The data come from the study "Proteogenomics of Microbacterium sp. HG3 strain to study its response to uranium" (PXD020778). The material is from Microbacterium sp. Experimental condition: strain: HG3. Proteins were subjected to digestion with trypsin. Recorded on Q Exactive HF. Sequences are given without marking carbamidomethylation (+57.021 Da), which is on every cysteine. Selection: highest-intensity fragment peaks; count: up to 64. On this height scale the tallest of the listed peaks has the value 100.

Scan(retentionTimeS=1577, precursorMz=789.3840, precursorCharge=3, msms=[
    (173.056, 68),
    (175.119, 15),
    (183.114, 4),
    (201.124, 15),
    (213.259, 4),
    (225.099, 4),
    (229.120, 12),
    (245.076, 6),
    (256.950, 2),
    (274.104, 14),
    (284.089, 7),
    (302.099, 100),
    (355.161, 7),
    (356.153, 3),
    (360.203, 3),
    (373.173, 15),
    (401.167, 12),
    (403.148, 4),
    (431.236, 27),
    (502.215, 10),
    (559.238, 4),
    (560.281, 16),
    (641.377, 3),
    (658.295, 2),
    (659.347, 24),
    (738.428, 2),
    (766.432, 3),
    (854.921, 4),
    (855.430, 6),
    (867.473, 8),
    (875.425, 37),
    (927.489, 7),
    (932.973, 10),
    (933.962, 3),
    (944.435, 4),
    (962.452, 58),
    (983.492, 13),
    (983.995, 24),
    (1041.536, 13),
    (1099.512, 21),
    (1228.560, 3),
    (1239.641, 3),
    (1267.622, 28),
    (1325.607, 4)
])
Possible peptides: {"GDEVTGVIRNPEHSSEVEAGGAR": "99%"}
Mods: none; Molecular formula: C96H156N32O38; Calculated mass: 2365.1258 Da; Share of listed intensity explained: 93%; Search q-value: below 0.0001; Precursor neutral mass: 2365.130 Da; Stretches of unproven order: G1-D2, I8-R9, S15-E16, G20-A22
Labelled peaks:
173.06,b2
175.12,y1
183.11,VT-H2O internal
201.12,VT internal
225.10,HS internal
229.12,EV internal
245.08,DE internal
274.10,a3
284.09,b3-H2O
302.10,b3
360.20,y4
373.17,a4
401.17,b4
431.24,y5
502.22,b5
559.24,b6
560.28,y6
659.35,y7
854.92,y16++
855.43,y16++ M+1
875.43,y9
927.49,b9
932.97,y18++
944.44,y10-H2O
962.45,y10
983.49,y19++
984.00,y19++ M+1
1041.54,b10
1099.51,y11
1228.56,y12
1239.64,a12
1267.62,b12
1325.61,y13